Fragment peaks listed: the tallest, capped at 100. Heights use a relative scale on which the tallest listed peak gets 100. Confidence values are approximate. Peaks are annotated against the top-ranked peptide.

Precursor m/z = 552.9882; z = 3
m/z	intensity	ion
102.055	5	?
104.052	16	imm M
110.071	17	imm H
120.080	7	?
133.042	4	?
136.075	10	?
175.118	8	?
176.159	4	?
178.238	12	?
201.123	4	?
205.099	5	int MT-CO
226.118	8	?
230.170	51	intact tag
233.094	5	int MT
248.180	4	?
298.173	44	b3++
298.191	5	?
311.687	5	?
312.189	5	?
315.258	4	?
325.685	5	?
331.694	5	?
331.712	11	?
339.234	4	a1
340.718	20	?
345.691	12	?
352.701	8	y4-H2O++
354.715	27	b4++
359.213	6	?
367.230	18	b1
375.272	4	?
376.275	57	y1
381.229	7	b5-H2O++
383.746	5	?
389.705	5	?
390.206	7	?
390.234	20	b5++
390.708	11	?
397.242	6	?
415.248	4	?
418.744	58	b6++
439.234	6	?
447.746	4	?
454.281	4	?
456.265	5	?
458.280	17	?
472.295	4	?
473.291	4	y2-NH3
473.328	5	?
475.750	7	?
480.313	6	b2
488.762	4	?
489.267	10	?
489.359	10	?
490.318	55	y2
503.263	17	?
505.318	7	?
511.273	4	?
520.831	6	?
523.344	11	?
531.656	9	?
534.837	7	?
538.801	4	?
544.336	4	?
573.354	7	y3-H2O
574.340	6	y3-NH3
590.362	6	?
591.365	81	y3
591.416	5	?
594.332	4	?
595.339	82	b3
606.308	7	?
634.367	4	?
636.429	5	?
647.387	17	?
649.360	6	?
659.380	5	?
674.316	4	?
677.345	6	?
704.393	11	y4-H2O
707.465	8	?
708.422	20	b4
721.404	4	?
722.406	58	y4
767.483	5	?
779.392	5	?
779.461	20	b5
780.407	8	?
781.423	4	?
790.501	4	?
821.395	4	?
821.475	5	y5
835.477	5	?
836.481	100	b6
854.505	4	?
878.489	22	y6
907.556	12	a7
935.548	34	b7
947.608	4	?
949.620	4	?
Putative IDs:
1) [TMT6plex]-HLDIAGVMTNK[TMT6plex] [99%]
Mods: a TMT 6/10/11-plex tag on the N-terminus and a TMT 6/10/11-plex tag on K11
Chemical formula: C67[13C]8H127N17[15N]2O20S
Theoretical neutral mass: 1655.9435 Da
Error: -0.4 ppm
Matched intensity: 66%
Bond coverage: 10 of 10
Protein: Cytosol aminopeptidase (LAP3, A0ABI7ZES9)
Precursor neutral mass: 1655.943 Da

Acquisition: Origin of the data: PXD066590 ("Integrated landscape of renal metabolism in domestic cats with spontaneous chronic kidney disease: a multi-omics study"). The sample material stems from Felis catus. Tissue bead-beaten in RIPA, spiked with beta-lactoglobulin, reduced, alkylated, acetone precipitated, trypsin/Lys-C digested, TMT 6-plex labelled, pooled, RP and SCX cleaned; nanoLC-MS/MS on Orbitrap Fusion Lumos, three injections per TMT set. The sample: material: kidney cortex. Proteins were cut into peptides with trypsin. Run on Orbitrap Fusion Lumos.